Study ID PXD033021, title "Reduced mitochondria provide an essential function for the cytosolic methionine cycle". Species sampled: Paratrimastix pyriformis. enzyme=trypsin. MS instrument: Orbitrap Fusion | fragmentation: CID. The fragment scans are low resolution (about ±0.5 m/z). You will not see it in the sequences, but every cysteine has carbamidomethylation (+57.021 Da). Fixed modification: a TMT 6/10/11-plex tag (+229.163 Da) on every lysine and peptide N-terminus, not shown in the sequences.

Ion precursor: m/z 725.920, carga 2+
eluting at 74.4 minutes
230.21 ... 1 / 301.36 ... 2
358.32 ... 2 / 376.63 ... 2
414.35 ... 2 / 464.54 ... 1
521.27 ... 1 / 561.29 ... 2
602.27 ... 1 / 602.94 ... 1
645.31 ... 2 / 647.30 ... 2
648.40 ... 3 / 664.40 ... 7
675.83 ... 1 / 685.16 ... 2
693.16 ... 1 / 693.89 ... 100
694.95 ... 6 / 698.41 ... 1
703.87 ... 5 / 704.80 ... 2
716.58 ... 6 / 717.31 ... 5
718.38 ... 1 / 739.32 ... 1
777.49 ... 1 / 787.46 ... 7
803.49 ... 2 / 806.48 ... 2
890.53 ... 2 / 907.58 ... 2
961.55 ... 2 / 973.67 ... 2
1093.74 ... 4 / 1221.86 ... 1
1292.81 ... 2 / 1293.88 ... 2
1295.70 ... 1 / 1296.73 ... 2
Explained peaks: y4 = 648.40, b5 = 803.49, y1-H2O = 358.32
Call: AIM[Oxidation]LESGQK - 0.90
Modified residues: oxidation on M3
Elemental formula: C57[13C]8H113N13[15N]2O19S
Bonds covered: 1 of 8
Taxon: Paratrimastix pyriformis
Order not shown by the fragments: A1-E5, S6-K9